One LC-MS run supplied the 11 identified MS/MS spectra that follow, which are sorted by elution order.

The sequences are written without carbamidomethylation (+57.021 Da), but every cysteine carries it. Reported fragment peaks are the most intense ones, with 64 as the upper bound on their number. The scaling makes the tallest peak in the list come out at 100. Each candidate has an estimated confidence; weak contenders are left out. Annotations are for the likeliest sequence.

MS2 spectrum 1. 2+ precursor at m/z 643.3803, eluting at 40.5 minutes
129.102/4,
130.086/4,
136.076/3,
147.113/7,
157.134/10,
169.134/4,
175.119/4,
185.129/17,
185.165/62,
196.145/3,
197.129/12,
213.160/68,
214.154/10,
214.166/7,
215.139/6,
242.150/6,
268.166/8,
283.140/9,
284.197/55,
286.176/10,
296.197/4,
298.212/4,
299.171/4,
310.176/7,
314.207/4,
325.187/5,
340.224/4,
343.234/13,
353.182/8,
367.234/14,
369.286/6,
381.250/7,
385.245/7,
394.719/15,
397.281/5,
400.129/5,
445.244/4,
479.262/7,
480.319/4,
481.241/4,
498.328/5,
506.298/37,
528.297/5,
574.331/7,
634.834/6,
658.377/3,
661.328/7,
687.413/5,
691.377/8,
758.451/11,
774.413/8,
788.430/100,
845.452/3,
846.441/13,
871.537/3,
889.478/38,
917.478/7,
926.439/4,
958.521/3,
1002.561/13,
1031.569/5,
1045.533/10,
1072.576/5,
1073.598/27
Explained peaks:
788.430,y7+
213.160,b2+
185.165,a2+
284.197,b3+
889.478,y8+
506.298,y4+
1073.598,y10+
185.129,int(LA)
394.719,y7++
1002.561,y9+
197.129,int(PV)
157.134,int(LA-CO)
286.176,int(ALT)
283.140,int(PGQ)
691.377,y6+
268.166,int(ALT-H2O)
479.262,int(PGQPV)
147.113,y1+
214.166,b2+ iso1
310.176,y2+
369.286,a4+
215.139,int(LT)
498.328,b5+
397.281,b4+
528.297,y10-H2O++
325.187,int(QPV)
445.244,y8++
298.212,int(LAL)
169.134,int(PV-CO)
480.319,b5-H2O+
130.086,y1-NH3+
129.102,y1-H2O+
136.076,imm Y
Call: VLALTPGQPVYK (prob. 99%)
Likely co-fragmented peptide: QLGAAGMLSDPVK [z=2] - b2+ 242.150, b3+ 299.171, y3+ 343.234, y6+ 658.377, y8+ 846.441, y9+ 917.478, y11+ 1045.533

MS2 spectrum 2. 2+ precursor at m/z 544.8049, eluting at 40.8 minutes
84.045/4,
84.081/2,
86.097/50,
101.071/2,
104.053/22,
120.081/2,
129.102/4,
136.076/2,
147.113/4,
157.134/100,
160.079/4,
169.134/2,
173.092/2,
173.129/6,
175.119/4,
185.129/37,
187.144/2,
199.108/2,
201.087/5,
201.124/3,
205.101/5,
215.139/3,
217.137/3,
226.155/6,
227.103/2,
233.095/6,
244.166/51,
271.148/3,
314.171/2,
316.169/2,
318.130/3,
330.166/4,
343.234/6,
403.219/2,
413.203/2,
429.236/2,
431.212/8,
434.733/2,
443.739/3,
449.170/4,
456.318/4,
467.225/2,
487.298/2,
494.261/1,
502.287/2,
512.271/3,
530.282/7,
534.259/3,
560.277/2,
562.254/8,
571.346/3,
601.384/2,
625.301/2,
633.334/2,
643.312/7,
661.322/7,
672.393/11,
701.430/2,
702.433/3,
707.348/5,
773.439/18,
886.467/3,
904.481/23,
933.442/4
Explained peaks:
157.134,a2+
244.166,y2+
86.097,imm L/I
185.129,b2+
904.481,y8+
104.053,imm M
773.439,y7+
672.393,y6+
431.212,int(TTDL)
226.155,y2-H2O+
343.234,y3+
233.095,int(MT)
205.101,int(MT-CO)
449.170,int(MTTD)
330.166,int(TDL)
147.113,y1+
129.102,y1-H2O+
456.318,y4+
318.130,int(TTD)
443.739,y8-H2O++
886.467,y8-H2O+
571.346,y5+
84.081,imm K-NH3
316.169,b3+
429.236,int(TDLV)
Call: AIMTTDLVPK (prob. 99%)

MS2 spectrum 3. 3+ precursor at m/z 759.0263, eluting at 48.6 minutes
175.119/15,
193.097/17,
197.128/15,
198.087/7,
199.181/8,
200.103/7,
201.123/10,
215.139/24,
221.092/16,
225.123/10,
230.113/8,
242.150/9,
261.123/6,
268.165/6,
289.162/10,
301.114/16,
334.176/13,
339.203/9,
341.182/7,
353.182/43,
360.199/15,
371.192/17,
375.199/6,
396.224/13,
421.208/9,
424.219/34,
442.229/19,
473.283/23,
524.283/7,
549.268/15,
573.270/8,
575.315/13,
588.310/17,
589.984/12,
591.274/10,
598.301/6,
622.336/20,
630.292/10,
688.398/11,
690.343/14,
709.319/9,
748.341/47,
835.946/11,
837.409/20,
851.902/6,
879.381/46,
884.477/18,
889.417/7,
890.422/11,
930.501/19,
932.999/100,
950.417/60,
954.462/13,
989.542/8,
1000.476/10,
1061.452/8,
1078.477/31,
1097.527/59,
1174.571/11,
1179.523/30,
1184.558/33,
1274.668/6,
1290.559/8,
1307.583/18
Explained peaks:
950.417,y8+
748.341,y6+
879.381,y7+
353.182,b3-H2O+
424.219,b4-H2O+
1078.477,y9+
1179.523,y10+
215.139,a2+
473.283,y4+
442.229,b4+
1307.583,y11+
588.310,y5+
371.192,b3+
360.199,y3+
175.119,y1+
396.224,int(GPLQ)
630.292,b6+
225.123,b2-H2O+
289.162,y2+
242.150,int(IQ)
709.319,y12-H2O++
339.203,int(PLQ)
1061.452,y9-NH3+
1290.559,y11-NH3+
230.113,int(QT)
573.270,b5+
200.103,int(QA)
851.902,y15++
268.165,int(GPL)
Call: EIQAMGPLQQTQAMCDLANR (prob. 99%)
Likely co-fragmented peptide: GYISPYFVTDAER [z=2] - b2+ 221.092, b3+ 334.176, y3+ 375.199, b4+ 421.208, y5+ 591.274, y6+ 690.343, y7+ 837.409, y8+ 1000.476, y9+ 1097.527, y10+ 1184.558

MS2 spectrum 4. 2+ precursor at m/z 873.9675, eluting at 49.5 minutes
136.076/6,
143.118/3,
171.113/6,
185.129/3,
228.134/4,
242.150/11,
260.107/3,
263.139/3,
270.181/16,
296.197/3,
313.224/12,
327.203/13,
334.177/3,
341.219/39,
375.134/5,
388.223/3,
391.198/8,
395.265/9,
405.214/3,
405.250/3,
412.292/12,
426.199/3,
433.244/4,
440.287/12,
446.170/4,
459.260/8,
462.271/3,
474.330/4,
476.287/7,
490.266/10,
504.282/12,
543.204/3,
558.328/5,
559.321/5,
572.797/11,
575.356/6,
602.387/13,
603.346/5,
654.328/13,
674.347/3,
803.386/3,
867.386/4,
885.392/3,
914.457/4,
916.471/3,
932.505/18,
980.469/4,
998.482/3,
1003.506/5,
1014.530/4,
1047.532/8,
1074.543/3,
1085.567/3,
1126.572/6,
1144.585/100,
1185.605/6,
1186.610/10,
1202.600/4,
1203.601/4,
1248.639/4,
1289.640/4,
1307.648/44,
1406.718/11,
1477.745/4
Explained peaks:
1144.585,y12+
1307.648,y13+
341.219,b4+
932.505,y10+
270.181,b3+
602.387,y6+
654.328,y13++
313.224,a4+
440.287,b5+
412.292,a5+
242.150,int(GIA)
1406.718,y14+
572.797,y12++
1047.532,y11+
575.356,a6+
136.076,imm Y
1126.572,y12-H2O+
171.113,int(GI)
603.346,b6+
474.330,y4+
1289.640,y13-H2O+
1477.745,y15+
334.177,int(AVY)
263.139,int(VY)
185.129,int(IA)
543.204,int(PDGGTD)
143.118,int(GI-CO)
Call: VGIAVYPDGGTDGATLLK (prob. 90%)

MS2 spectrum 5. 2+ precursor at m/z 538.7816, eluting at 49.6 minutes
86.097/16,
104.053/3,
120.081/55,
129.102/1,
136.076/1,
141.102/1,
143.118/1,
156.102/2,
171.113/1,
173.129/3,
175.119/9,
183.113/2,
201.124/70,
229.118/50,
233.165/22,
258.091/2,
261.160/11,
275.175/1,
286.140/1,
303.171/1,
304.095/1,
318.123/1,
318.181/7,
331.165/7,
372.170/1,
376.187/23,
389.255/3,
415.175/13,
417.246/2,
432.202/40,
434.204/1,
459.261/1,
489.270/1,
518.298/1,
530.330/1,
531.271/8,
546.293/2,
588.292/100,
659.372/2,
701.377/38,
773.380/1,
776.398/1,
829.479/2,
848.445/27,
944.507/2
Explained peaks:
588.292,y5+
201.124,a2+
120.081,imm F
229.118,b2+
432.202,y3+
701.377,y6+
848.445,y7+
376.187,b3+
233.165,int(IF-CO)
86.097,imm L/I
415.175,y3-NH3+
261.160,int(IF)
175.119,y1+
531.271,y4+
318.181,int(FLG)
546.293,b5+
258.091,int(PC)
944.507,y8-NH3+
286.140,y5-NH3++
518.298,a5+
143.118,int(LG-CO)
489.270,b4+
171.113,int(LG)
318.123,y2-NH3+
Call: DIFLGVPCR (prob. 99%)

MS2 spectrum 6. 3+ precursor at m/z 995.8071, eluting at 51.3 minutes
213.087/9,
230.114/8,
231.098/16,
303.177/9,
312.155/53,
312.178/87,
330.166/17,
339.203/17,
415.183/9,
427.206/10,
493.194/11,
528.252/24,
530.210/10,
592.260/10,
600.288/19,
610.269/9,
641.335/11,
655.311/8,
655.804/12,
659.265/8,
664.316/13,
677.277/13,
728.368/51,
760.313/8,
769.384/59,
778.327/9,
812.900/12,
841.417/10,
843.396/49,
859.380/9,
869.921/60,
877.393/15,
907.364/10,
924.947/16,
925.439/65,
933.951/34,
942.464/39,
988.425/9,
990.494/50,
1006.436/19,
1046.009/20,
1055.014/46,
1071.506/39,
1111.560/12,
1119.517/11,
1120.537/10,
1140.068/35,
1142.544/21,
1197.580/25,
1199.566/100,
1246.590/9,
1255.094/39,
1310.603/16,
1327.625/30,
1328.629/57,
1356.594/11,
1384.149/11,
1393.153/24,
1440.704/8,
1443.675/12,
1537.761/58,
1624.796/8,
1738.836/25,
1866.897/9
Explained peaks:
1199.566,y11+
312.178,y2+
925.439,y8-NH3+
869.921,y17++
769.384,y14++
1537.761,y14+
1328.629,y25++
312.155,b3-H2O+
728.368,y6+
990.494,y19++
843.396,y7+
1055.014,y20++
1255.094,y24++
1071.506,y9+
942.464,y8+
1140.068,y22++
933.951,y18++
1327.625,y12+
1197.580,y23++
1738.836,y17+
528.252,y4+
1393.153,y26++
1142.544,y10+
1046.009,y20-H2O++
600.288,y11++
1006.436,b9+
330.166,b3+
339.203,int(PLQ)
1310.603,y12-NH3+
924.947,y18-H2O++
231.098,int(TE)
877.393,b8+
664.316,y12++
1443.675,y27++
655.804,y12-NH3++
1111.560,y21++
812.900,y15++
493.194,int(TEFD)
1384.149,y26-H2O++
641.335,y5+
1119.517,b10+
592.260,b5+
427.206,y3+
841.417,y16++
988.425,b9-H2O+
415.183,int(DGLE)
1866.897,y18+
859.380,b8-H2O+
1246.590,y24-NH3++
213.087,int(TE-H2O)
1440.704,y13+
1624.796,y15+
655.311,y12-H2O++
Call: VTEFDDGLEIQGGSPLQGAEVDSLTDHR (prob. 99%)

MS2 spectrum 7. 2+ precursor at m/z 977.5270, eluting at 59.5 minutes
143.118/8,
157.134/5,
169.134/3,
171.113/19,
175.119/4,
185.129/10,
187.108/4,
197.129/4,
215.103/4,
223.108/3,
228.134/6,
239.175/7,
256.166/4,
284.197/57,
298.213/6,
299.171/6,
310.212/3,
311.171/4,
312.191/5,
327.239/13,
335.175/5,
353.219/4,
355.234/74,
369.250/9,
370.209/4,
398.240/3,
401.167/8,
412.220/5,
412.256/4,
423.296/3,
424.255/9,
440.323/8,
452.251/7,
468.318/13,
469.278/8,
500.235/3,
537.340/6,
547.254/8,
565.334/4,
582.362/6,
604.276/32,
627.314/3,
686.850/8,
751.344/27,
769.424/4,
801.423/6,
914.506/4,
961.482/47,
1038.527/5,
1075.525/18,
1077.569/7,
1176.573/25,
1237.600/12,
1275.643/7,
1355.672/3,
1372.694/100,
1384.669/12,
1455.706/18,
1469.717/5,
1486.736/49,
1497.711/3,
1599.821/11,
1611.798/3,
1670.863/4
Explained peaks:
1372.694,y13+
355.234,b4+
284.197,b3+
1486.736,y14+
961.482,y9+
604.276,y6+
751.344,y7+
1176.573,y11+
171.113,b2+
1075.525,y10+
327.239,a4+
468.318,b5+
1599.821,y15+
185.129,int(LA)
424.255,int(INPV)
686.850,y13++
143.118,a2+
547.254,y5+
440.323,a5+
1275.643,y12+
228.134,int(IN)
299.171,int(AIN)
582.362,b6+
298.213,int(LAI)
412.220,int(NPVT)
335.175,y3+
1469.717,y14-NH3+
157.134,int(LA-CO)
311.171,int(NPV)
1670.863,y16+
197.129,int(PV)
412.256,int(LAIN)
565.334,b6-NH3+
1355.672,y13-NH3+
169.134,int(PV-CO)
627.314,int(PIFGPD)
Call: AVLAINPVTNPIFGPDGMK (prob. 99%)

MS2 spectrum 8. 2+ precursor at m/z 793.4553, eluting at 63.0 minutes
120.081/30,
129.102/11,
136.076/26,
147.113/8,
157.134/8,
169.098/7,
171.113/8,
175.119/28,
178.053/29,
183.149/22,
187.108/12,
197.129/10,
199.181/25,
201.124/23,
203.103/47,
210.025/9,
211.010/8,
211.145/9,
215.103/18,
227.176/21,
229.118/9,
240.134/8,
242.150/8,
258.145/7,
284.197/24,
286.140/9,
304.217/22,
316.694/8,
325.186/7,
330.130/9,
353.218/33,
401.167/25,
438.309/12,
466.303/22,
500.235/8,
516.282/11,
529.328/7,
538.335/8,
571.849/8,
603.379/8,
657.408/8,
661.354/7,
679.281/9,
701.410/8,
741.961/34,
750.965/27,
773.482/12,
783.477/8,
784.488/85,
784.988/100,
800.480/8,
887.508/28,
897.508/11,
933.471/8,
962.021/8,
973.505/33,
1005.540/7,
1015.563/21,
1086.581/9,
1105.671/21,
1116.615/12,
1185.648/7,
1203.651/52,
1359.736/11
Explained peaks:
1203.651,y10+
887.508,y7+
175.119,y1+
199.181,a2+
284.197,b3+
1015.563,y8+
227.176,b2+
1116.615,y9+
1359.736,y12+
800.480,y6+
701.410,y5+
1185.648,y10-H2O+
Call: LLGVSTQSVLNWIR (prob. 99%)

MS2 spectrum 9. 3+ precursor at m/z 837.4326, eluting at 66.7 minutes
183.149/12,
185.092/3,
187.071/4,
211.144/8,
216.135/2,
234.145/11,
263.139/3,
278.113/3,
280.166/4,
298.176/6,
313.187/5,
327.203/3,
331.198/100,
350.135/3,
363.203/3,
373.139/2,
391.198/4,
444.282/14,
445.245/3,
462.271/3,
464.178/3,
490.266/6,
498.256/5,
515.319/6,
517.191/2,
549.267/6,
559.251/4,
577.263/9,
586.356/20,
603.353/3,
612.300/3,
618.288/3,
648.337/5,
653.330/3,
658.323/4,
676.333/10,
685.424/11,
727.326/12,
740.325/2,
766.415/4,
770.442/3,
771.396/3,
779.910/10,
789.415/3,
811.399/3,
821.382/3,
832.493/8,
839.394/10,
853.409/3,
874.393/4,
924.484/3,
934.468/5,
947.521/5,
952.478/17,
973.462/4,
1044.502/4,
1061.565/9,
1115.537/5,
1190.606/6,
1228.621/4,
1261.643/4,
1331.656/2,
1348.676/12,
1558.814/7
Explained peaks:
331.198,y3+
586.356,y6+
952.478,b9+
444.282,y4+
183.149,int(LP-CO)
1348.676,y13+
685.424,y7+
234.145,y2+
839.394,b8+
779.910,y15++
676.333,b7+
577.263,b6+
1061.565,y10+
832.493,y8+
211.144,int(LP)
1558.814,y15+
515.319,y5+
298.176,int(PIS)
1190.606,y11+
549.267,a6+
947.521,y9+
934.468,b9-H2O+
648.337,a7+
313.187,y3-H2O+
498.256,int(PISAE)
280.166,int(PIS-H2O)
559.251,b6-H2O+
187.071,b2+
1261.643,y12+
391.198,int(YGGL)
658.323,b7-H2O+
350.135,b3+
924.484,a9+
327.203,int(GGLV)
821.382,b8-H2O+
278.113,int(YGG)
263.139,int(VY)
185.092,int(PS)
771.396,y15-NH3++
811.399,a8+
464.178,b5+
612.300,int(PISAEN)
1331.656,y13-NH3+
216.135,y2-H2O+
Call: GEYGGLVYLPISAENDFVAAIPSK (prob. 99%)

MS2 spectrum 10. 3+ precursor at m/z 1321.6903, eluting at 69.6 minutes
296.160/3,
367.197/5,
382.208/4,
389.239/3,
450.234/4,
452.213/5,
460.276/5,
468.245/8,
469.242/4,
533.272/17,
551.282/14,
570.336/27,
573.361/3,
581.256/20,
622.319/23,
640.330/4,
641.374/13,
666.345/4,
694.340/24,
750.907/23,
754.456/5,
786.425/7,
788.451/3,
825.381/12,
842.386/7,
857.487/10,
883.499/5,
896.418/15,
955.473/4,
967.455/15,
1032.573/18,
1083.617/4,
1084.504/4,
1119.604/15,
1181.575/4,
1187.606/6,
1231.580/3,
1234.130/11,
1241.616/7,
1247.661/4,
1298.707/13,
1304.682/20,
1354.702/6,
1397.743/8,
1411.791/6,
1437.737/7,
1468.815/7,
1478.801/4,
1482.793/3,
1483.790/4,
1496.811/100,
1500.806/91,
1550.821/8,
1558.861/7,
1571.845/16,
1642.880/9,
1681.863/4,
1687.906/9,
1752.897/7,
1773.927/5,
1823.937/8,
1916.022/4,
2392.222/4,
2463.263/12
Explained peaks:
1496.811,b15+
1500.806,y14+
694.340,int(PPQEEL)
622.319,b7-H2O+
750.907,y14++
581.256,int(PPQEE)
1304.682,y12+
1032.573,y9+
1571.845,y15+
1119.604,y10+
551.282,b6-H2O+
2463.263,b24+
1234.130,y23++
1642.880,y16+
1397.743,b14+
468.245,b5+
786.425,y15++
1468.815,a15+
1187.606,b12+
367.197,b4+
452.213,int(PPQE)
1773.927,y17+
460.276,y4+
469.242,int(PVGQS)
450.234,b5-H2O+
2392.222,b23+
382.208,int(PVGQ)
1483.790,y14-NH3+
1247.661,y11+
640.330,b7+
1478.801,b15-H2O+
1482.793,y14-H2O+
296.160,b3+
788.451,y7+
573.361,y5+
389.239,y3+
Call: [Gln->pyro-Glu]-QLAATTAPVVDHPLVPPQEELMAAPVGQSPFSQLAEIK (prob. 99%)

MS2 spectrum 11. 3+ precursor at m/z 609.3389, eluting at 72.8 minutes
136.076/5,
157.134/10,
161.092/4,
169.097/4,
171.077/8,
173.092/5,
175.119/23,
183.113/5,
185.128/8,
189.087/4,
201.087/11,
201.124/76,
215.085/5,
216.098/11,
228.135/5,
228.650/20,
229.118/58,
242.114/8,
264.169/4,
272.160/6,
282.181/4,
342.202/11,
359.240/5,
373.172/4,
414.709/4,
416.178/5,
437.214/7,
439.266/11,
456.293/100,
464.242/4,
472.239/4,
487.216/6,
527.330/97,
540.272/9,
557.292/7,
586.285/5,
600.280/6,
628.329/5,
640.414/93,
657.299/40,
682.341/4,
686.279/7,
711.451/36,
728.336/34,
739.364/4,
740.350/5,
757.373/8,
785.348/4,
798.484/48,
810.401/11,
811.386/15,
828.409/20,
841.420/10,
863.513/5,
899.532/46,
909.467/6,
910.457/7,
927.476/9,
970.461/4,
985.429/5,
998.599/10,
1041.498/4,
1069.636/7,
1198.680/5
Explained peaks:
456.293,y4+
527.330,y5+
640.414,y6+
201.124,a2+
229.118,b2+
798.484,y8+
899.532,y9+
711.451,y7+
175.119,y1+
228.650,y4++
828.409,b8+
811.386,b8-NH3+
810.401,b8-H2O+
342.202,b3+
201.087,int(AE)
216.098,int(NT)
439.266,y4-NH3+
998.599,y10+
157.134,int(AI-CO)
927.476,b9+
540.272,b5-NH3+
185.128,int(AI)
171.077,int(TS-H2O)
757.373,b7+
557.292,b5+
910.457,b9-NH3+
1069.636,y11+
272.160,int(AVT)
909.467,b9-H2O+
228.135,int(LN)
740.350,b7-NH3+
359.240,y3+
416.178,int(NTAE)
628.329,b6+
173.092,int(TA)
1198.680,y12+
169.097,int(AP)
373.172,int(TAEA)
264.169,y5++
161.092,int(TS-CO)
282.181,int(IAP)
189.087,int(TS)
739.364,b7-H2O+
Call: DLLNTAEAVTSAIAPALR (prob. 99%)

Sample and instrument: In terms of species, the sample is from Synechocystis sp. PCC 6803 substr. GT-I. Conditions of this sample: strain: PCC 6803 substrain GT-I; material: cells; medium: BG-11; setting: turbidostat photobioreactor, artificial day-night light regime, 7% CO2. Cleavage enzyme: trypsin. The measurements used Q Exactive HF as the mass spectrometer and HCD for fragmentation.